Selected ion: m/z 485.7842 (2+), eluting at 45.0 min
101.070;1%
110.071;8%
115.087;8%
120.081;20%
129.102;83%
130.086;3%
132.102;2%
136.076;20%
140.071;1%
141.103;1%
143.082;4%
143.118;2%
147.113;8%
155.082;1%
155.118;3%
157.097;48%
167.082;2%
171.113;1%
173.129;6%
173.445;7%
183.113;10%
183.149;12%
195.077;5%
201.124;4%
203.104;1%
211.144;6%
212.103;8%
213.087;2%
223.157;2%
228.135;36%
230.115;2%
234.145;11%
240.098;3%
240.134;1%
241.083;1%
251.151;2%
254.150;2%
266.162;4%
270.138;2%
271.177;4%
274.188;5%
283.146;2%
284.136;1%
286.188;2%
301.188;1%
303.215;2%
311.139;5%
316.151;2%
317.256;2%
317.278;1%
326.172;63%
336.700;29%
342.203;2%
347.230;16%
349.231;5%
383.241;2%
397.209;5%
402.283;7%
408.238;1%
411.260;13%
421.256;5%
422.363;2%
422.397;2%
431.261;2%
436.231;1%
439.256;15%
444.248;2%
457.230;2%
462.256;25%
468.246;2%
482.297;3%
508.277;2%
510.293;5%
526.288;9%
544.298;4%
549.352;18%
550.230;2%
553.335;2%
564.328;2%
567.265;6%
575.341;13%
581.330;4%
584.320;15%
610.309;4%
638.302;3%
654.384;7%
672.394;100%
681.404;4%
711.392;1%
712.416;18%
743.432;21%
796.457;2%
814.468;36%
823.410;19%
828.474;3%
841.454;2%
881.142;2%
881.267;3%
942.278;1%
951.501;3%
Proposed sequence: GVAAPLDLSK
Chance of being right: 99%
Molecular formula: C43H75N11O14; Calculated monoisotopic mass: 969.5495 Da; Precursor error: +4.5 ppm; Backbone bonds with an ion: 8 of 9; Source protein: Filamin-B (FLNB, O75369); Position in protein: 937-946; Observed mass: 969.554 Da; Order not fixed by the main ion series: G1-V2
Explained peaks: 147.11 (y(1)), 234.15 (y(2)), 347.23 (y(3)), 462.26 (y(4)), 575.34 (y(5)), 672.39 (y(6)), 336.70 (y(6)^2+), 743.43 (y(7)), 814.47 (y(8)), 157.10 (b(2)), 228.14 (b(3)), 130.09 (y(1)-NH3), 444.25 (y(4)-H2O), 654.38 (y(6)-H2O), 796.46 (y(8)-H2O), 129.10 (a(2)), 115.09 (int AA-CO), 143.08 (int AA), 143.12 (int VA-CO), 171.11 (int VA), 173.13 (int LS-CO), 183.11 (int LS-H2O), 183.15 (int PL-CO), 201.12 (int LS), 211.14 (int PL), 240.13 (int AAP), 316.15 (int DLS), 326.17 (int PLD), 342.20 (int LDL), 397.21 (int APLD), 439.26 (int PLDL), 526.29 (int PLDLS)

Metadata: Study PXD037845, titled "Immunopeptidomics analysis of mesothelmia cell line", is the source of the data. The sample was prepared from Homo sapiens. Protease treatment was omitted before the peptides were measured. Source instrument: Orbitrap Fusion.